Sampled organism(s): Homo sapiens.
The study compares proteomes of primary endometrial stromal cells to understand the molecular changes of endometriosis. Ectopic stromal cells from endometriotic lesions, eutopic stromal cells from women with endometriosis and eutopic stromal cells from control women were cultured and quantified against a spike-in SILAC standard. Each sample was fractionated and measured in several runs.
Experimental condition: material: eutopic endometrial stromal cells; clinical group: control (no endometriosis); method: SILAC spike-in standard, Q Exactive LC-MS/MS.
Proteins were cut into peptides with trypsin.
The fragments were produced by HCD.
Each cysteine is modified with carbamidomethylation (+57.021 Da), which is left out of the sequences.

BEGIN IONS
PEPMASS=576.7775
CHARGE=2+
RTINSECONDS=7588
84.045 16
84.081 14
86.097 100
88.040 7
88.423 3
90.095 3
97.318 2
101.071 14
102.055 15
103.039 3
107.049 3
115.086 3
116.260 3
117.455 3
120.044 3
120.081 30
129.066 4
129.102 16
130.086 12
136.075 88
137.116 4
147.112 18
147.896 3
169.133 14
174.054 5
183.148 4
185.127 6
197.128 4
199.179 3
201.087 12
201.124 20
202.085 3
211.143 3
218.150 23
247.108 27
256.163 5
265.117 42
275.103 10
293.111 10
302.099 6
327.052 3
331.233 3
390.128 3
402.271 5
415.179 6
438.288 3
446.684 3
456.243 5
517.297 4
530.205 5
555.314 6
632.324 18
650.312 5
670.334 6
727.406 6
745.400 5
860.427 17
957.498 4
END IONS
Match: Q(+0.98)YDIDDAIAK
Estimated confidence: 90%
Modifications: deamidation on Q1 | Bonds covered: 8 of 9 | From protein: Plectin (PLEC, Q15149) | Protein positions: 4339-4348 | Species: Homo sapiens | Measured neutral mass: 1151.540 Da
Peak labels: 84.081 Imm-K-NH3 | 86.097 Imm-L/I | 88.040 Imm-D | 102.055 a1 | 129.102 y1-H2O | 130.086 y1-NH3 | 136.075 Imm-Y | 147.112 y1 | 185.127 AI internal | 201.124 y2-NH3 | 218.150 y2 | 256.163 AIA internal | 265.117 a2 | 275.103 b2-H2O | 293.111 b2 | 302.099 DDA internal | 331.233 y3 | 390.128 b3-H2O | 402.271 y4 | 415.179 IDDA internal | 517.297 y5 | 632.324 y6 | 727.406 y7-H2O | 745.400 y7 | 860.427 y8